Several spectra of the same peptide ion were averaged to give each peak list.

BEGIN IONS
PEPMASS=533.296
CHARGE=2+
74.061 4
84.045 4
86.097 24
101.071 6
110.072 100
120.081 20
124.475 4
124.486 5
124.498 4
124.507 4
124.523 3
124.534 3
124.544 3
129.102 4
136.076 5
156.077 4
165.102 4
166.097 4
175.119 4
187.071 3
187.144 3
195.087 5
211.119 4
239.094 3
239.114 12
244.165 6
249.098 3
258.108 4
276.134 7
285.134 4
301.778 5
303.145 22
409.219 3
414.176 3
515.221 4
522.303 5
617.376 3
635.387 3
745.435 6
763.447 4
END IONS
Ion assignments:
y2 303.145
b2 239.114
b4 409.219
b5 522.303
b6 635.387
b7 763.447
y2-H2O 285.134
y3-NH3 414.176
b6-H2O 617.376
b7-H2O 745.435
a2 211.119
immonium T 74.061
immonium Q-NH3 84.045
immonium L/I 86.097
immonium Q 101.071
immonium H 110.072
immonium F 120.081
Assignment: HTGLLLQHF
P(correct): 0.99
Molecular formula: C50H76N14O12
Matched intensity: 71%
Source protein: Ribosomal RNA small subunit methyltransferase I (rsmI, P67087)
Location: 48-56
Order taken from the database: H1-T2, G3-L4, H8-F9

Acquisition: The sample was taken from Escherichia coli. Precursors were fragmented using HCD.